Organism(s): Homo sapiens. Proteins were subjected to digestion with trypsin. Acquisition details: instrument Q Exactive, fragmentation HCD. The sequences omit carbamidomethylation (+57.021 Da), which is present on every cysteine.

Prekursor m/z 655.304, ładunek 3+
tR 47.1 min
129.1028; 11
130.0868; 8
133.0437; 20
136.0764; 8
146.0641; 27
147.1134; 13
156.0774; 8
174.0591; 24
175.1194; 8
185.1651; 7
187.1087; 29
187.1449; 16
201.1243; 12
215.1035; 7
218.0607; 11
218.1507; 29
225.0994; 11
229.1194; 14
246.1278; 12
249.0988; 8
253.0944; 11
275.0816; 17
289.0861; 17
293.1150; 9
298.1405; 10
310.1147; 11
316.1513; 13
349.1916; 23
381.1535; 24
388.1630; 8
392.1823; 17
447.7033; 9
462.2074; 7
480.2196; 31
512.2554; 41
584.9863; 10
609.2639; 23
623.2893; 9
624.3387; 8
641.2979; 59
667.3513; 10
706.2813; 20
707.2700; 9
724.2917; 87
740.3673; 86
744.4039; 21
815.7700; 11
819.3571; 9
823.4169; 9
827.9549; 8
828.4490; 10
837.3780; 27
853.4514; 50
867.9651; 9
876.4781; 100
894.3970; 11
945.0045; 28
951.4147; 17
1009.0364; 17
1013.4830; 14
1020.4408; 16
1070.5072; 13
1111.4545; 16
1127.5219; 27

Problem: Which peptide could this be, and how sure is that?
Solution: DHGAVEDLGGCLVEYMAK
Probability: 99%
Runners-up: n/a

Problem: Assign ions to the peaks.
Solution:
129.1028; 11 y1-H2O+
130.0868; 8 y1-NH3+
133.0437; 20 imm(C(cam))
136.0764; 8 imm(Y)
146.0641; 27 none
147.1134; 13 y1+
156.0774; 8 none
174.0591; 24 none
175.1194; 8 none
185.1651; 7 none
187.1087; 29 none
187.1449; 16 none
201.1243; 12 y2-NH3+
215.1035; 7 none
218.0607; 11 int GC
218.1507; 29 y2+
225.0994; 11 a2+
229.1194; 14 int VE
246.1278; 12 none
249.0988; 8 none
253.0944; 11 b2+
275.0816; 17 int GGC
289.0861; 17 none
293.1150; 9 int EY
298.1405; 10 none
310.1147; 11 b3+
316.1513; 13 none
349.1916; 23 y3+
381.1535; 24 b4+
388.1630; 8 int LGGC
392.1823; 17 int VEY
447.7033; 9 b9++
462.2074; 7 b5-H2O+
480.2196; 31 b5+
512.2554; 41 y4+
584.9863; 10 none
609.2639; 23 b6+
623.2893; 9 y5-H2O+
624.3387; 8 none
641.2979; 59 y5+
667.3513; 10 none
706.2813; 20 b7-H2O+
707.2700; 9 none
724.2917; 87 b7+
740.3673; 86 y6+
744.4039; 21 none
815.7700; 11 none
819.3571; 9 none
823.4169; 9 none
827.9549; 8 none
828.4490; 10 none
837.3780; 27 b8+
853.4514; 50 y7+
867.9651; 9 none
876.4781; 100 none
894.3970; 11 b9+
945.0045; 28 none
951.4147; 17 b10+
1009.0364; 17 none
1013.4830; 14 y8+
1020.4408; 16 none
1070.5072; 13 y9+
1111.4545; 16 b11+
1127.5219; 27 y10+

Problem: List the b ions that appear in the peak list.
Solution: b2, b3, b4, b5, b6, b7, b8, b9, b10 and b11.

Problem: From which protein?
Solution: Phakinin (BFSP2, Q13515), residues 104 to 121.